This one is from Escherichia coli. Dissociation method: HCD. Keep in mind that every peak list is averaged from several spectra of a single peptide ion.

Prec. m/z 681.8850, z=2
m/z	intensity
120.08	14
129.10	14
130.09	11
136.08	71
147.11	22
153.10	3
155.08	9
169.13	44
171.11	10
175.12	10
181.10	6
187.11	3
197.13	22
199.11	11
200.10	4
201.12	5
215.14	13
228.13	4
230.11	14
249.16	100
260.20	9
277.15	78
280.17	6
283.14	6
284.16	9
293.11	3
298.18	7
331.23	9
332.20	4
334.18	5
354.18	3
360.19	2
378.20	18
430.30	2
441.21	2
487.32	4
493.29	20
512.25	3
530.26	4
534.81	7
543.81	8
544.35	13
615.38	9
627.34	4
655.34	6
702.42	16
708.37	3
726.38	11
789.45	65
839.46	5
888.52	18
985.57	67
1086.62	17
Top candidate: YLTPVSSAGGVAIK
Reliability: almost certain, 99%
Chemical formula: C62H103N15O19
Theoretical neutral mass: 1361.7555 Da
Intensity explained: 86%
Bond coverage: 12 of 13
Protein's organism: Escherichia coli
Fragment assignments: 147.11 = y1, 260.20 = y2, 331.23 = y3, 430.30 = y4, 487.32 = y5, 544.35 = y6, 615.38 = y7, 702.42 = y8, 789.45 = y9, 888.52 = y10, 985.57 = y11, 493.29 = y11(2+), 1086.62 = y12, 543.81 = y12(2+), 277.15 = b2, 378.20 = b3, 129.10 = y1-H2O, 130.09 = y1-NH3, 534.81 = y12-H2O(2+), 360.19 = b3-H2O, 249.16 = a2, 169.13 = int PV-CO, 171.11 = int VA, 181.10 = int TP-H2O, 187.11 = int VS, 197.13 = int PV, 199.11 = int TP, 215.14 = int LT, 228.13 = int GVA, 280.17 = int TPV-H2O, 284.16 = int PVS, 298.18 = int TPV, 136.08 = imm. Y